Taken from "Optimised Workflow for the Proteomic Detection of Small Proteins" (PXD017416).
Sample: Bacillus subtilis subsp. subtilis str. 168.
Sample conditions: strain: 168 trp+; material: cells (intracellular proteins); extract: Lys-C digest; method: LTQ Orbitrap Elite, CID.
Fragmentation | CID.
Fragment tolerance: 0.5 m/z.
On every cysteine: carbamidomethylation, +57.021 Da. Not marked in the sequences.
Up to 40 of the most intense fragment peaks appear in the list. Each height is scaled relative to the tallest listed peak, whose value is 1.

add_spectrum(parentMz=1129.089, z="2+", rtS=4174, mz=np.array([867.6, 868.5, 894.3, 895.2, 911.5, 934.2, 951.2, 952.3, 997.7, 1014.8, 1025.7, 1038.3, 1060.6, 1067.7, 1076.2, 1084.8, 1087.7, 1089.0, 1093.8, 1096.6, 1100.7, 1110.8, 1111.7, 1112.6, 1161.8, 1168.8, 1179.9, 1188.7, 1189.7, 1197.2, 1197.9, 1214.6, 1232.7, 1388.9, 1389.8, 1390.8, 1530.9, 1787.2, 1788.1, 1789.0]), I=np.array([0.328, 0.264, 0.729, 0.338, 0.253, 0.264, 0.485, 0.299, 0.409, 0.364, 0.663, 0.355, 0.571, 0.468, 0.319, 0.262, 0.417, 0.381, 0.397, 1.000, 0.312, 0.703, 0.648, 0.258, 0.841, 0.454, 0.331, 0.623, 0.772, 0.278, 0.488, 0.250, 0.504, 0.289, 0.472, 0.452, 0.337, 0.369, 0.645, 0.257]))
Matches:
1. LPVVNFAAGGVATPADAALMMQL 60%
Observed mass: 2256.163 Da
Peak identities: b11 (1025.7), y10 (1060.6), b12 (1096.6), y11 (1161.8), b13 (1197.9), y12-H2O (1214.6), y12 (1232.7), y14 (1388.9)